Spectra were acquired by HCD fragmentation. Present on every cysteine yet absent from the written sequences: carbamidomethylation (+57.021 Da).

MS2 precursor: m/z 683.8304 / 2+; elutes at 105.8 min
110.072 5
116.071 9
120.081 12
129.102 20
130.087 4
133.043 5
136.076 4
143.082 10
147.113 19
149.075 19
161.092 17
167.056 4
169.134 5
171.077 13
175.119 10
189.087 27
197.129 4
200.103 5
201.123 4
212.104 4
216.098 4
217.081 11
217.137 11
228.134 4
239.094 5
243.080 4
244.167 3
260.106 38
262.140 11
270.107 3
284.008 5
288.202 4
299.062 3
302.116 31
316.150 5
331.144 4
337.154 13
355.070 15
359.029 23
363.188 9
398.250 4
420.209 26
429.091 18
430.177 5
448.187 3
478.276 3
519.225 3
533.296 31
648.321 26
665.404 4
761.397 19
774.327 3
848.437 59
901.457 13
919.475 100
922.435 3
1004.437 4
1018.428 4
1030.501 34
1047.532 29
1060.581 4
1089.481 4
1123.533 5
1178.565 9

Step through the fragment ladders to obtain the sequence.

The precursor is at m/z 683.8304, its charge is 2+, and its neutral mass is 1365.646 Da.

In the y series, reading runs from the C-terminus and begins at water plus a proton (19.018):
y1 147.113: +128.095 = K
y2 262.140: +115.027 = D
y3 363.188: +101.048 = T
y4 420.209: +57.021 = G
y5 533.296: +113.087 = L/I
y6 648.321: +115.025 = D
y7 761.397: +113.076 = L/I
y8 848.437: +87.040 = S
y9 919.475: +71.038 = A
y10 1047.532: +128.057 = Q
y11 1178.565: +131.033 = M
From the last y ion to the whole peptide (MH+): 188.09 = perhaps S + T (order unknown)

From the N-terminus, the b series, with one proton (1.007) as its origin:
b2 189.087: +188.080 = perhaps G + M, or S + T (order unknown)
b4 448.187: +259.100 = perhaps C(+57.02) + V, or M + Q (order unknown)
b5 519.225: +71.038 = A

From these steps alone: [gap 188.080]MQASLDLGTDK. I and L are not distinguished.

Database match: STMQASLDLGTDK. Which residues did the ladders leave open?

188.080 Da is ST, whose residues add up to 188.080.
Peptide mass: 1365.645 Da (calculated).

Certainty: very strong
Peak assignments: 129.102 -> y1-H2O; 130.087 -> y1-NH3; 147.113 -> y1; 161.092 -> a2; 171.077 -> b2-H2O; 189.087 -> b2; 200.103 -> internal QA; 201.123 -> internal SL; 217.081 -> internal TD; 260.106 -> internal MQ; 262.140 -> y2; 302.116 -> b3-H2O; 316.150 -> y6-NH3^2; 331.144 -> internal MQA; 363.188 -> y3; 420.209 -> y4; 430.177 -> b4-H2O; 448.187 -> b4; 519.225 -> b5; 533.296 -> y5; 648.321 -> y6; 761.397 -> y7; 848.437 -> y8; 901.457 -> y9-H2O; 919.475 -> y9; 1030.501 -> y10-NH3; 1047.532 -> y10; 1178.565 -> y11